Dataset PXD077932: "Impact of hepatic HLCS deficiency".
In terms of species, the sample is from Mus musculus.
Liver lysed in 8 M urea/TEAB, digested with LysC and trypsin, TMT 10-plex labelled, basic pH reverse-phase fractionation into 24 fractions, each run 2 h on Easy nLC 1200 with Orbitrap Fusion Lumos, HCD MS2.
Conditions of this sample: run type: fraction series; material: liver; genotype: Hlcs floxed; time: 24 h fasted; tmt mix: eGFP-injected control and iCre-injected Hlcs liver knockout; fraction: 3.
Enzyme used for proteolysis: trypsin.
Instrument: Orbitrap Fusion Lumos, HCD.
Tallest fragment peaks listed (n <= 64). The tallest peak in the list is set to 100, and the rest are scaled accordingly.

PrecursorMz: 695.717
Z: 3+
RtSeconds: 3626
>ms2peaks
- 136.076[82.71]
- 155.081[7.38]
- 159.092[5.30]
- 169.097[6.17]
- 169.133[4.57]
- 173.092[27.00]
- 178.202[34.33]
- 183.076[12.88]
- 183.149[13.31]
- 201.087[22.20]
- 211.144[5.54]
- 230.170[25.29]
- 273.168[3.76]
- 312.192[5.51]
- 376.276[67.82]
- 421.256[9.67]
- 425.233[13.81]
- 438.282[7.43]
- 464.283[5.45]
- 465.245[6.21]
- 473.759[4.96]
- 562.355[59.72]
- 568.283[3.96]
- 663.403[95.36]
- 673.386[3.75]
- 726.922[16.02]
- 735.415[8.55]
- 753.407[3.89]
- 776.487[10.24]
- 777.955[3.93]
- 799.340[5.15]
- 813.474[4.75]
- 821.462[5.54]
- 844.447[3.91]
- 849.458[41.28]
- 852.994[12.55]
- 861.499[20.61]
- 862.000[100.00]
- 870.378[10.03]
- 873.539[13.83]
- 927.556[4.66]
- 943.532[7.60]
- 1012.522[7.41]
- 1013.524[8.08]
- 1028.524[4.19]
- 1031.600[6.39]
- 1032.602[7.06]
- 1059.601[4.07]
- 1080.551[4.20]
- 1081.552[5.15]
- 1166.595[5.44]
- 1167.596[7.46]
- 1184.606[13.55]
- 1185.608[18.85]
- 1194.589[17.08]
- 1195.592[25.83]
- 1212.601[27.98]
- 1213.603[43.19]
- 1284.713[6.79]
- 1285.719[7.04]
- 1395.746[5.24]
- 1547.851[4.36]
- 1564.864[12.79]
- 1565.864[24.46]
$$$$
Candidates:
- EAYPALRPEANPLTWK[TMT6plex]	99%
Modifications: a TMT 6/10/11-plex tag on K16; Elemental formula: C94[13C]4H150N23[15N]O26; Bonds covered: 8 of 15; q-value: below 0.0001; Species: Mus musculus; Measured neutral mass: 2084.129 Da; Order not fixed by the main ion series: E1-A2, P4-R7, P8-N11
Ion assignments: 136.076 -> imm Y, 159.092 -> imm W, 169.097 -> internal PA, 173.092 -> a2, 183.076 -> b2-H2O, 183.149 -> internal PL-CO, 201.087 -> b2, 211.144 -> internal PL, 230.170 -> cleaved tag, 273.168 -> y2-NH3^2+, 312.192 -> internal PLT, 376.276 -> y1, 438.282 -> internal PALR, 562.355 -> y2, 663.403 -> y3, 776.487 -> y4, 861.499 -> y13^2+, 873.539 -> y5, 1080.551 -> b10-H2O, 1081.552 -> b10-H2O isotope, 1184.606 -> a11, 1185.608 -> a11 isotope, 1194.589 -> b11-H2O, 1212.601 -> b11, 1284.713 -> y9, 1285.719 -> y9 isotope